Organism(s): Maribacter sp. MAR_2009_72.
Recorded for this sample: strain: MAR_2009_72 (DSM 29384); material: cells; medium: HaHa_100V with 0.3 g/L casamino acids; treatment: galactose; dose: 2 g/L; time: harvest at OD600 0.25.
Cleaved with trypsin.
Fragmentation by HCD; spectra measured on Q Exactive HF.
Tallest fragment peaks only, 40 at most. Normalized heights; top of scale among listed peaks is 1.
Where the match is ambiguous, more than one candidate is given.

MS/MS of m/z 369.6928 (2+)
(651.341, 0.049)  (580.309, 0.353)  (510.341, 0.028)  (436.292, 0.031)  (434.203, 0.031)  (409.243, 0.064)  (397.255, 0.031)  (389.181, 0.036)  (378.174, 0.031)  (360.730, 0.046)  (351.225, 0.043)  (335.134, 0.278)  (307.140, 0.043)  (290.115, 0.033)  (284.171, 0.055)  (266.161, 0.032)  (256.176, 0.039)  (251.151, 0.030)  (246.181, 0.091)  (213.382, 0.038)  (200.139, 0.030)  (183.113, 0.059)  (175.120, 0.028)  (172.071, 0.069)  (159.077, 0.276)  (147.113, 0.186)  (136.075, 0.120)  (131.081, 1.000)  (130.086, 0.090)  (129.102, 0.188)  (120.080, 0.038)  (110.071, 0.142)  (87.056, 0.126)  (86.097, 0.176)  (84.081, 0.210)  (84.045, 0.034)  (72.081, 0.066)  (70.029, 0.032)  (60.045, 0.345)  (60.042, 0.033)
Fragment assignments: 131.081 a2 | 580.309 y5 | 60.045 a1 | 335.134 int. GNY | 159.077 b2 | 84.081 imm. K-NH3 | 129.102 y1-H2O | 147.113 y1 | 87.056 imm. N | 136.075 imm. Y | 246.181 y2 | 130.086 y1-NH3 | 172.071 int. GN | 72.081 imm. V | 409.243 y3 | 651.341 y6 | 434.203 int. GNYV
Candidates, best first:
#1 SAGNYVK [secure]
Formula: C32H51N9O11
Calculated mass: 737.3708 Da
Precursor error: +0.3 ppm
Share of listed intensity explained: 77%
Backbone bonds with an ion: 5 of 6
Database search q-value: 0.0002
Order not fixed by the main ion series: G3-N4